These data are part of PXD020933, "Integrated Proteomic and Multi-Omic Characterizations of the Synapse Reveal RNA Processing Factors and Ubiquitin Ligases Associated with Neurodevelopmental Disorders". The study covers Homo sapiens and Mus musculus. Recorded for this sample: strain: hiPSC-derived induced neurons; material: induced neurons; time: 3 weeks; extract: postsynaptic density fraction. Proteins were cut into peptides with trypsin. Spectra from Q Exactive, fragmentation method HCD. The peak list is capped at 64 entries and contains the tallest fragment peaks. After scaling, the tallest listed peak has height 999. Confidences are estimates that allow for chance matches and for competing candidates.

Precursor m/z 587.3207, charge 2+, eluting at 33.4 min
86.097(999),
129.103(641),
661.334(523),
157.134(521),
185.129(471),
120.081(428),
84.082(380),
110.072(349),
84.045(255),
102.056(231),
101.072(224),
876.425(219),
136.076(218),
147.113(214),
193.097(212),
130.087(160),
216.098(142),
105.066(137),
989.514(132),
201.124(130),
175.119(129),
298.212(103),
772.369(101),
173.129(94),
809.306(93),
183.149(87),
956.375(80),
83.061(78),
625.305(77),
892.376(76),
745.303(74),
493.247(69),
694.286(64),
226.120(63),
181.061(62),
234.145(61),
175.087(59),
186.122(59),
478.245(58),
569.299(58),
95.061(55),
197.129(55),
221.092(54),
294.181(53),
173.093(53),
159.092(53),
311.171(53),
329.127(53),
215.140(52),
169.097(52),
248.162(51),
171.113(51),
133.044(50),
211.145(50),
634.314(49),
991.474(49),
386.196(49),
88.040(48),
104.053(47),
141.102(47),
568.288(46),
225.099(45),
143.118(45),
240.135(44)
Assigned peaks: 147.11 (y1), 234.15 (y2), 493.25 (y4), 661.33 (y6), 876.43 (y8), 989.51 (y9), 185.13 (b2), 298.21 (b3), 129.10 (y1-18), 130.09 (y1-17), 772.37 (y7-17), 386.20 (y7-18^2), 157.13 (a2), 329.13 (int(PAC(cam))), 84.05 (immonium Q-17), 84.08 (immonium K-17), 86.10 (immonium L/I), 101.07 (immonium Q), 133.04 (immonium C(cam))
Peptide: AILSQPAC(cam)VSK, probability 0.99
Precursor mass error: +3.8 ppm; Backbone bonds with an ion: 6 of 10; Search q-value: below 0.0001; Stretches of unproven order: A1-I2, S4-Q5, P6-A7, C8-V9